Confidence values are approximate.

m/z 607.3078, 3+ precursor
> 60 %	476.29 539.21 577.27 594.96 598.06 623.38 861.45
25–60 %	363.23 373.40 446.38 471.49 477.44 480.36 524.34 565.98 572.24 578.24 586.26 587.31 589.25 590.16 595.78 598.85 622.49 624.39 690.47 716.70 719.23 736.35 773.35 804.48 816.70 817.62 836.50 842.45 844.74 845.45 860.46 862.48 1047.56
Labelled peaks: 446.38 = y4, 480.36 = b8 2+, 524.34 = y10 2+, 565.98 = b10 2+, 577.27 = y5, 578.24 = y5 13C, 622.49 = b11 2+, 690.47 = y6, 773.35 = b6, 804.48 = y7, 842.45 = b7-H2O, 844.74 = y15 2+, 860.46 = b7, 861.45 = y8, 862.48 = y8 13C, 1047.56 = y10
Candidate sequences:
1) MYEHIVSVGNLMLGEK (confidence 99%)
Modifications: none; Share of listed intensity explained: 38%; Bonds covered: 8 of 15; Organism: Ceratopteris richardii; Neutral mass: 1818.902 Da

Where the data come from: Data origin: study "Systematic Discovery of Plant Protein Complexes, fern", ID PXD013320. Organism of origin: Ceratopteris richardii. Native protein complexes of fern (Ceratopteris richardii) frond extract were separated by size exclusion chromatography to profile co-fractionating proteins. Runs are consecutive fractions of a single separation, with no treatment comparison. Sample details: run type: fraction series; material: frond extract; extract: native extract, size exclusion chromatography. The proteins were cleaved with trypsin. Mass spectrometer used: Orbitrap Fusion. Fragments were measured at unit resolution, so match them within 0.5 m/z.